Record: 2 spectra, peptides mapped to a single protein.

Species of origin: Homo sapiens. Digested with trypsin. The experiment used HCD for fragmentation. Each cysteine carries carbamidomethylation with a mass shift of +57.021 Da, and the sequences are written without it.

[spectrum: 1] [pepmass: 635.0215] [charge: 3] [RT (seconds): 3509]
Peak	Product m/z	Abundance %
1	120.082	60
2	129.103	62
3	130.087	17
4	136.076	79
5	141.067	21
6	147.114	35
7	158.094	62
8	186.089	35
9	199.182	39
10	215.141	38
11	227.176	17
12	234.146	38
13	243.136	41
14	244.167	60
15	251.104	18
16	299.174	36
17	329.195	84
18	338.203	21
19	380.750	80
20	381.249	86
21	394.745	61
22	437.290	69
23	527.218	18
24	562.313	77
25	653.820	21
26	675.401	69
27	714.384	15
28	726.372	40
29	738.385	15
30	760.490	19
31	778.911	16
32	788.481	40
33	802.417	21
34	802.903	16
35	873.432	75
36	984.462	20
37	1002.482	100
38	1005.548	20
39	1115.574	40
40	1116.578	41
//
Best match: RGYGKLLIEFSYELSK, 99%
Labelled peaks: y1 = 147.114, y2 = 234.146, y6 = 726.372, y7 = 873.432, y8 = 1002.482, y9 = 1115.574, b5 = 562.313, b6 = 675.401, b6++ = 338.203, b7 = 788.481, b7++ = 394.745, b12++ = 714.384, b13++ = 778.911, y1-H2O = 129.103, y1-NH3 = 130.087, y8-H2O = 984.462, b6-H2O++ = 329.195, a7 = 760.490, internal-LL-CO = 199.182, internal-IE-CO = 215.141, internal-LL = 227.176, internal-IE = 243.136, internal-SY = 251.104, internal-EFSY = 527.218, F immonium = 120.082, Y immonium = 136.076, y9 isotope = 1116.578

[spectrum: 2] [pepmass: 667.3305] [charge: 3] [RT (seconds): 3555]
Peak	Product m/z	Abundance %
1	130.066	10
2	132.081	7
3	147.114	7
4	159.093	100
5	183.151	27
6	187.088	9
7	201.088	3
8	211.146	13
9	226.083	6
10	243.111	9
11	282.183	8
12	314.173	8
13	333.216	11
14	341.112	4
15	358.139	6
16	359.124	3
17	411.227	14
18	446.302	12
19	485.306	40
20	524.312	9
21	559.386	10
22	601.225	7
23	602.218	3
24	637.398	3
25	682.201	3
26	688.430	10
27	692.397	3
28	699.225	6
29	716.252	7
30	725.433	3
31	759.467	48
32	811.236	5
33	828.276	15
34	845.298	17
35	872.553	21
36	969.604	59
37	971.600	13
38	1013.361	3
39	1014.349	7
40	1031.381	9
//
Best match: NQDNEDEWPLAEILSVK, 99%
Labelled peaks: y1 = 147.114, y3 = 333.216, y4 = 446.302, y5 = 559.386, y6 = 688.430, y7 = 759.467, y8 = 872.553, y9 = 969.604, y9++ = 485.306, b2 = 243.111, b3 = 358.139, b5 = 601.225, b6 = 716.252, b7 = 845.298, b8 = 1031.381, b2-NH3 = 226.083, b3-NH3 = 341.112, b6-NH3 = 699.225, b7-NH3 = 828.276, b8-H2O = 1013.361, b8-NH3 = 1014.349, internal-PL-CO = 183.151, internal-AE = 201.088, internal-PL = 211.146, internal-PLA = 282.183, internal-LAE = 314.173, internal-DNE = 359.124, internal-PLAE = 411.227, internal-PLAEI = 524.312, internal-PLAEIL = 637.398, W immonium = 159.093

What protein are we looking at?
Histone acetyltransferase KAT5 (KAT5, Q92993).

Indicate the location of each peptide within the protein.
NQDNEDEWPLAEILSVK (19-35), RGYGKLLIEFSYELSK (379-394).

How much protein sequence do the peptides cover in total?
Of 513 residues, they cover 33 (6%).